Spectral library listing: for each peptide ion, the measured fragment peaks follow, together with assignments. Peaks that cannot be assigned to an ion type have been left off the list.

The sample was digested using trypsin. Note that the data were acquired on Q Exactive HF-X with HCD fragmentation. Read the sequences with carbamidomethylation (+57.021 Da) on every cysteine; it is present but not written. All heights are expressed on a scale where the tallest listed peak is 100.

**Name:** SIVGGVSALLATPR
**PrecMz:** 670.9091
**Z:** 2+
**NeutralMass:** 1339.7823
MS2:
173.131	100 (a2),
201.126	97 (b2),
1041.619	87 (y11),
828.505	86 (y8),
1140.689	39 (y12),
557.349	30 (y5),
444.263	26 (y4),
984.601	25 (y10),
741.472	24 (y7),
373.225	23 (y3),
272.176	17 (y2),
396.231	16 (b5-H2O),
927.573	15 (y9),
214.122	14 (internal-VGG),
300.196	11 (b3)
Confidence: near certain